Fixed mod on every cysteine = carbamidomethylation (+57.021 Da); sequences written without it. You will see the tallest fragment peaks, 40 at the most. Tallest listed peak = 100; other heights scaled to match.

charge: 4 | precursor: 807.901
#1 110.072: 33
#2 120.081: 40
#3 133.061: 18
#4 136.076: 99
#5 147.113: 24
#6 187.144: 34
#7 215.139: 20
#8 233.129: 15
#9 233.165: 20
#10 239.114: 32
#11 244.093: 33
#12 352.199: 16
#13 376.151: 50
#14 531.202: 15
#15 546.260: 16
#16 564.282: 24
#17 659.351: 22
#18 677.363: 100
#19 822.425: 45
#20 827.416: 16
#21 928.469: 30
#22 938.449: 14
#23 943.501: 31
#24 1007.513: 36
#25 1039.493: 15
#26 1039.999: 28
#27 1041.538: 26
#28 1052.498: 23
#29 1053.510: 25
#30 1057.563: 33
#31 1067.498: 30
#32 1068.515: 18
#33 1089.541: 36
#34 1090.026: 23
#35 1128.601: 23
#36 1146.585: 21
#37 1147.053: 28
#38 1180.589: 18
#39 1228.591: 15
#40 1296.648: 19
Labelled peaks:
ion	m/z
imm(H)	110.07
imm(Y)	136.08
y1	147.11
TL-CO internal	187.14
TL internal	215.14
b2	239.11
b3	352.20
PYD internal	376.15
b5-H2O	546.26
b5	564.28
b6-H2O	659.35
b6	677.36
y14²⁺	822.43
y16²⁺	943.50
y18²⁺	1007.51
b9	1052.50
b9 13C	1053.51
y11	1296.65
Best hit: HTLPDLPYDYGALEPHISAEIM[Oxidation]QLHHSK
Reliability: 90%
Also possible: nothing close
Modified residues: oxidation on M22
Formula: C145H218N38O44S
Bond coverage: 10 of 27
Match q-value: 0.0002
Residues whose order the peaks leave open: H1-T2, P4-D5, P7-D9, G11-A12, L13-E14, P15-I17, S18-S27

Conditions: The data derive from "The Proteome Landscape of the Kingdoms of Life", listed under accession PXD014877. Experimental condition: organism: Gallus gallus; fraction: high-pH fraction 7. Peptides were generated by digestion with trypsin. Run on Q Exactive, fragmented with HCD.